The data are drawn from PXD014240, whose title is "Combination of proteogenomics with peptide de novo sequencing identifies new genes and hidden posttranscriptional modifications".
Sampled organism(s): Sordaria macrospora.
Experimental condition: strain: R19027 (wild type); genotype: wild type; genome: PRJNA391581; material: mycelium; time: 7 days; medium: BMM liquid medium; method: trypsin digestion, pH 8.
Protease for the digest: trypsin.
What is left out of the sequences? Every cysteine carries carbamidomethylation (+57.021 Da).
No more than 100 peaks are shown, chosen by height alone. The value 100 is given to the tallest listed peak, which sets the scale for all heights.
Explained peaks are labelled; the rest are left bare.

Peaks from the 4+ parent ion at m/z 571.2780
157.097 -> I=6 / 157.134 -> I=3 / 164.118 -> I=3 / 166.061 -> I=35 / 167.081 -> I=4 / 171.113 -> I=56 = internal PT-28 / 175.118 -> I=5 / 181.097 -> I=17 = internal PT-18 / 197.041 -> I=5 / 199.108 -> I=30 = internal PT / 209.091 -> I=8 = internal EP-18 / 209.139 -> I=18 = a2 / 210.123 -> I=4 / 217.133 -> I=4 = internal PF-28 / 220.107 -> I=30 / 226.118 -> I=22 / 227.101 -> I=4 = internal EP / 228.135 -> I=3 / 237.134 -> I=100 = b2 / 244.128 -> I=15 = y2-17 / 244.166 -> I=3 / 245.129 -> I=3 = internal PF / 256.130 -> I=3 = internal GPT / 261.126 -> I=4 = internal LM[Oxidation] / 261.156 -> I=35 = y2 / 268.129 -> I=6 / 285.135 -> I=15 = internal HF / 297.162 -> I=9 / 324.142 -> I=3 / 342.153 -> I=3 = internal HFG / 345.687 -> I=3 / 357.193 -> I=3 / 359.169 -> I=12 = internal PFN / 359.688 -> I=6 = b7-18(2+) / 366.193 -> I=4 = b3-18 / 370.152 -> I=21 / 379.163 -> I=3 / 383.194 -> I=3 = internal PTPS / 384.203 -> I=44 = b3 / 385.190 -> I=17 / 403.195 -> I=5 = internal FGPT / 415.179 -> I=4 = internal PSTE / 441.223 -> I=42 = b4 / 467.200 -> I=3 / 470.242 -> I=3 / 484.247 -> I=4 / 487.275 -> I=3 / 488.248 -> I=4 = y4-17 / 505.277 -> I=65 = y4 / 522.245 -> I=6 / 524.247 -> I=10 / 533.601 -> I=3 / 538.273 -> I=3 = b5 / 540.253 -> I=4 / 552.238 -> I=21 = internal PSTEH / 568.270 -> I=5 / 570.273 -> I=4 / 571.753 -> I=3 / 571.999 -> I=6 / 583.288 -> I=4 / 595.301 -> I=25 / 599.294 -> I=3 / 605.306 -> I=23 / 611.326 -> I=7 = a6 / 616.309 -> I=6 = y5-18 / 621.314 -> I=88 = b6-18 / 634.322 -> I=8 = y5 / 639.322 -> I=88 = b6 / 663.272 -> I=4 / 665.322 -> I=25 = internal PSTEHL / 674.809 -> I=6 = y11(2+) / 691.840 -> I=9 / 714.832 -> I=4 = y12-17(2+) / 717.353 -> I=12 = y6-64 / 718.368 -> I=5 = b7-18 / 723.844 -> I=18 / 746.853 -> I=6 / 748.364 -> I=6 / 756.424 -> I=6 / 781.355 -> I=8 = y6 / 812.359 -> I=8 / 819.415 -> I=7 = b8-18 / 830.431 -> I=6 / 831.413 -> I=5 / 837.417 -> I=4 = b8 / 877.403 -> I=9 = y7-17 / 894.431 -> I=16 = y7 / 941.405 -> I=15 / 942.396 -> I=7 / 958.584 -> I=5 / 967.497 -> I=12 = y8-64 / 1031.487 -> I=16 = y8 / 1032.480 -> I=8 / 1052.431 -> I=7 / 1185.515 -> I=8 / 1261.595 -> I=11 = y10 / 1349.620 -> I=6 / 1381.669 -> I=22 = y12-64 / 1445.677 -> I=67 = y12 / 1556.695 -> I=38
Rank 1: VHFGPTPTPSTEHLM[Oxidation]EPFNK (confident)
Formula: C103H152N26O31S | Theoretical neutral mass: 2281.0838 Da | Precursor mass error: -0.4 ppm | Backbone bonds with an ion: 14 of 19 | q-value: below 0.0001 | Protein match: ACT domain-containing protein (SMACR_08524, A0A8S8ZFD9) | Species: Sordaria macrospora | Precursor neutral mass: 2281.083 Da | Order taken from the database: V1-H2, P7-T8, T11-E12, P17-F18, N19-K20